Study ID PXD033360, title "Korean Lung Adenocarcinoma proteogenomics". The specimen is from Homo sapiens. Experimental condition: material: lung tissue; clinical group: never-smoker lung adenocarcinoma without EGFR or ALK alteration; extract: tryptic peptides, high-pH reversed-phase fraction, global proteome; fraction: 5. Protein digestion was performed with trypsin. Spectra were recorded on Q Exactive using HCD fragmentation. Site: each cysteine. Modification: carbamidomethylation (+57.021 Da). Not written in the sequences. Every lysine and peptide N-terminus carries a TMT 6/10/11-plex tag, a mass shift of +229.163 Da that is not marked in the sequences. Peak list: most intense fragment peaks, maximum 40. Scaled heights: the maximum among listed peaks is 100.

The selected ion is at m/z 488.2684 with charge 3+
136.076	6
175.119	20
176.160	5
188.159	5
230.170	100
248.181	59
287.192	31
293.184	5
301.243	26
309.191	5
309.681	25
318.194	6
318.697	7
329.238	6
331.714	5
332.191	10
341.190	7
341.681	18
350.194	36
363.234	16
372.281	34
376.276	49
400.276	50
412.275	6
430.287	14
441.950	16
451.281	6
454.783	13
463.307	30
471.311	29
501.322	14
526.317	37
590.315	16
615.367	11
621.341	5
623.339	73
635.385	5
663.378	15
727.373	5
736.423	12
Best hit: VM[+15.9949]NHICSK
Conf.: 99%
PTMs: oxidation on M2
Calculated monoisotopic mass: 1461.7838 Da
Explained intensity: 45%
Backbone bonds with an ion: 6 of 7
Protein match: Afamin (AFM, P43652)
Precursor neutral mass: 1461.783 Da
Residues whose order the peaks leave open: M2-N3
Peak identities:
230.170	whole tag
301.243	a_1+
329.238	b_1+
376.276	y_1+
412.275	b_2-CH4SO+
463.307	y_2+
526.317	b_3-CH4SO+
590.315	b_3+
623.339	y_3+
663.378	b_4-CH4SO+
727.373	b_4+
736.423	y_4+